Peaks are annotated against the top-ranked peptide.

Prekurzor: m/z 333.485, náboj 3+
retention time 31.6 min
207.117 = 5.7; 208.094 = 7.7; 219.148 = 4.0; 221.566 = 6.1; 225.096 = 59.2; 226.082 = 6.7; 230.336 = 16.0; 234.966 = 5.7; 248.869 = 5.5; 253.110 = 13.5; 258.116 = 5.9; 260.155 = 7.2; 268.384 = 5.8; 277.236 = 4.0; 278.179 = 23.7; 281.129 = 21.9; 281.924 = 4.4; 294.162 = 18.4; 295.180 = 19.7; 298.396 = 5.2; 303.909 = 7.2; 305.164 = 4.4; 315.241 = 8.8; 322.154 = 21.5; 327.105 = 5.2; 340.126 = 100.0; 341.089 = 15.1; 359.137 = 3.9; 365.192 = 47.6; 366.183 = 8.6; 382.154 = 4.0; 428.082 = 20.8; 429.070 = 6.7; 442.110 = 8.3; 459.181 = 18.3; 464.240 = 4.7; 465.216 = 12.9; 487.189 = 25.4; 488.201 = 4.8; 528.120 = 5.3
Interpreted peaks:
340.126  b3
225.096  b2
365.192  y3
487.189  b4
488.201  b4+i
Best hit: SHDFFSMK (prob. 0.95)
Calculated monoisotopic mass: 997.4328 Da | Intensity explained: 41% | Bond coverage: 4 of 7 | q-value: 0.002 | Precursor neutral mass: 997.433 Da

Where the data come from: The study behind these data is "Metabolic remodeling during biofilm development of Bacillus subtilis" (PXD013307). The sample was sourced from Bacillus subtilis subsp. subtilis NCIB 3610 = ATCC 6051 = DSM 10. Recorded for this sample: strain: NCIB 3610; material: pellicle biofilm cells; time: 32 h. Digested with trypsin. Spectra were acquired by HCD fragmentation.